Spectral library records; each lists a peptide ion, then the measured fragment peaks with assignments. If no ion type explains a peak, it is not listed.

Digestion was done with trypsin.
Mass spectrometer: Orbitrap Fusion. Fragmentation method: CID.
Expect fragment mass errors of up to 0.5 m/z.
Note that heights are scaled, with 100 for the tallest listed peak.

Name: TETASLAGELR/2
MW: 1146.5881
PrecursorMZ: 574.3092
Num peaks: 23
203.09 7 a2
231.19 11 b2
288.19 5 y2
332.18 5 b3
385.20 9 b4-18
472.20 6 b5-18
474.32 39 y4
475.33 7 y4 13C
490.19 5 b5
545.29 41 y5
546.36 8 y5 13C
565.48 100 precursor-18^2+
585.27 9 b6-18
603.27 11 b6
656.33 15 b7-18
657.37 5 b7-18 13C
658.40 13 y6
674.39 13 b7
745.50 19 y7
746.45 6 y7 13C
816.49 10 y8
917.52 37 y9
918.48 21 y9 13C
Reliability: high, 99%

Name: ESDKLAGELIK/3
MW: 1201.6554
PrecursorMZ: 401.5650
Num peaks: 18
147.19 2 y1
260.23 4 y2
280.10 9 y5^2+
313.79 94 b6-18^2+
315.92 14 y6^2+
372.38 3 y7^2+
373.25 9 y3
442.19 10 b4-18
502.25 7 y4
503.30 2 y4 13C
555.30 48 b5-18
556.23 19 b5-18 13C
559.37 100 y5
560.38 30 y5 13C
626.33 8 b6-18
627.28 4 b6-18 13C
630.46 10 y6
631.38 4 y6 13C
Reliability: high, 99%

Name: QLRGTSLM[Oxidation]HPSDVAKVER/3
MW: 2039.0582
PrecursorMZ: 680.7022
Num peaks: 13
403.24 16 y3
500.89 91 y9^2+
579.70 55 b16^3+
602.35 19 y5
643.02 17 y11^2+
661.40 32 b12-18^2+
670.53 100 b12^2+
756.38 33 b7
816.59 15 y7
903.48 86 y8 or b8
1000.52 83 y9
1001.48 67 y9 13C
1040.58 26 b9
Reliability: high, 99%

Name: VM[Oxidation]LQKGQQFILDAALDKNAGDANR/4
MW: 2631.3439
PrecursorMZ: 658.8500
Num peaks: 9
360.27 16 y3 or b3
488.37 14 b4
532.32 24 y5
608.45 51 y12^2+
717.48 24 y7
722.54 100 y14^2+
779.18 75 y15^2+
796.10 59 y22^3+
852.69 22 y16^2+
Reliability: high, 99%